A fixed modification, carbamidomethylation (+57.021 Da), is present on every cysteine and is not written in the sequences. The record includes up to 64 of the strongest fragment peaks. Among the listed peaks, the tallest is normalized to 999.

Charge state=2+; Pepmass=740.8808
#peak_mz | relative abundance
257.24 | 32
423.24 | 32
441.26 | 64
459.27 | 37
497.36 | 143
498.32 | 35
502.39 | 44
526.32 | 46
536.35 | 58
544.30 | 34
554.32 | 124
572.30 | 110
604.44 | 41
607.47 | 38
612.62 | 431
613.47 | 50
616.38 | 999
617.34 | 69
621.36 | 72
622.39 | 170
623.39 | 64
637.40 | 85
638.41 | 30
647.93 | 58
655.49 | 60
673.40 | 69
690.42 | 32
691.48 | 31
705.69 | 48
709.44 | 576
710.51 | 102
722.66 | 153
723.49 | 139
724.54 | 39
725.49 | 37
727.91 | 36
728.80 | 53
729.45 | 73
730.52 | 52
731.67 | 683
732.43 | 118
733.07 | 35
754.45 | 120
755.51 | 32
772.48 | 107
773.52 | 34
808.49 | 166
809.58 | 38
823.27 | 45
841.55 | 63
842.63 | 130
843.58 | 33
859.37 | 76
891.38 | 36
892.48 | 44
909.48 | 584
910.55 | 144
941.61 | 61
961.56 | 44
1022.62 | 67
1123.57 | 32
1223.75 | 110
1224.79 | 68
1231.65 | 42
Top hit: ELDTITVSPGYASK
Assignment confidence: good
Could also be: n/a
Modifications: none
Elemental formula: C65H105N15O24
Calculated mass: 1479.7457 Da
Precursor error: +0.9 ppm
Explained intensity: 50%
Bonds covered: 6 of 13
Neutral mass: 1479.747 Da
Stretches of unproven order: E1-D3, P9-K14
Peak annotations:
  441.26 b4-H2O
  459.27 b4
  544.30 a5
  554.32 b5-H2O
  572.30 b5
  604.44 y6-H2O
  622.39 y6
  623.39 y6 iso1
  655.49 b6-H2O
  673.40 b6
  709.44 y7
  710.51 y7 iso1
  731.67 precursor-H2O++
  754.45 b7-H2O
  755.51 b7-H2O iso1
  772.48 b7
  773.52 b7 iso1
  808.49 y8
  809.58 y8 iso1
  841.55 b8-H2O
  859.37 b8
  892.48 y9-NH3
  909.48 y9
  910.55 y9 iso1
  1022.62 y10
  1123.57 y11

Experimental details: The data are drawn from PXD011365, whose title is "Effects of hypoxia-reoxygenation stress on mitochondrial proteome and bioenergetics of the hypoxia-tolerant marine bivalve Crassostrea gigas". Species: Magallana gigas. Gill mitochondria isolated; total proteins separated by 1D PAGE and in-gel trypsin digested (LTQ Orbitrap Classic), or phosphoproteins enriched with Pro-Q Diamond, short 1D PAGE cleanup, in-gel digestion, StageTips; C18 nanoLC, data-dependent CID MS/MS on LTQ Orbitrap Velos. Conditions of this sample: material: gill mitochondria; extract: phosphoprotein-enriched mitochondrial proteins. Digestion: trypsin. Low-resolution MS/MS; allow 0.5 m/z on fragment masses.